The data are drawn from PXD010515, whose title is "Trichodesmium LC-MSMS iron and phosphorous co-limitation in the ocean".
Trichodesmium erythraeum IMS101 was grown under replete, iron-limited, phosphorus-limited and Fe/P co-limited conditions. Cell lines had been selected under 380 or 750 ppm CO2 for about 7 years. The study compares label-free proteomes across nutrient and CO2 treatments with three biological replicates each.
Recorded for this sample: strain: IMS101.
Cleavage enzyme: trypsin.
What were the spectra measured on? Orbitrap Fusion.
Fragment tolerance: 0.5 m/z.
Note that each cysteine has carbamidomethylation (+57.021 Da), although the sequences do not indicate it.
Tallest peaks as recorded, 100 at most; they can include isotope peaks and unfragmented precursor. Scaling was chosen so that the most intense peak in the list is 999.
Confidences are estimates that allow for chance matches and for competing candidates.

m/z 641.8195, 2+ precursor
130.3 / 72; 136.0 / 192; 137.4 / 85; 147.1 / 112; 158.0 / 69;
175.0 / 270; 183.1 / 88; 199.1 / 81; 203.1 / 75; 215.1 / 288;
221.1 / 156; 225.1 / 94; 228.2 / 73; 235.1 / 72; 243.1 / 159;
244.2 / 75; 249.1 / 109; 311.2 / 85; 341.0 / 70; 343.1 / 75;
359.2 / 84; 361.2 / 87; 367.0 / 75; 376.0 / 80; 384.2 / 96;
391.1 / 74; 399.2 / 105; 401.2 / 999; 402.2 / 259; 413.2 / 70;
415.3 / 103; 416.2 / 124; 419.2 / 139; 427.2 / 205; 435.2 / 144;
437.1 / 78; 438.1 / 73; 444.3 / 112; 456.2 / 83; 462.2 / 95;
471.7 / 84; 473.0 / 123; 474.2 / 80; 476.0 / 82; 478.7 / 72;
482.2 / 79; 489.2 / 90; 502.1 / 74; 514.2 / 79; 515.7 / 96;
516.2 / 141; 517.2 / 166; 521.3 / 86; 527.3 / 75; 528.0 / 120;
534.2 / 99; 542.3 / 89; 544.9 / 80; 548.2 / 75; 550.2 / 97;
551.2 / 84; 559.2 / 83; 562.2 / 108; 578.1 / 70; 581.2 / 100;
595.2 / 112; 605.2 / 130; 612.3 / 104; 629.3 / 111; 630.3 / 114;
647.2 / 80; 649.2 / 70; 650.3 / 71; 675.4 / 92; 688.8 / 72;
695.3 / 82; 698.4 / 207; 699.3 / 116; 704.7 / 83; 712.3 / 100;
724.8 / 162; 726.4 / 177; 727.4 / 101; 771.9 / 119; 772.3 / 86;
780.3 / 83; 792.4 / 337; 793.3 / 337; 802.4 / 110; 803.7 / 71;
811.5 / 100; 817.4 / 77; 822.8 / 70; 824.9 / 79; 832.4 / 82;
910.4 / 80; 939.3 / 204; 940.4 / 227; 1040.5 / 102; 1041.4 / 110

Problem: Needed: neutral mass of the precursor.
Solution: 1281.624 Da; that is (m/z − 1.00728) times 2.

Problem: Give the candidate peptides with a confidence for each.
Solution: ELTFYLDPER
Conf.: near certain

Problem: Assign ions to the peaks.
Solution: 401.2 y3+, 792.4 y6+, 215.1 a2+, 175.0 y1+, 402.2 y3+ M+1, 939.3 y7+, 136.0 imm Y, 243.1 b2+, 516.2 y4+, 629.3 y5+, 612.3 y5-NH3+, 1040.5 y8+, 225.1 b2-H2O+, 158.0 y1-NH3+

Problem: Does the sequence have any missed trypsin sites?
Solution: It has none.

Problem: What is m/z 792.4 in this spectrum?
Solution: m/z 792.4 corresponds to y6+, i.e. the last 6 residues (YLDPER), charge 1+.

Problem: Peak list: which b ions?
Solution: b2.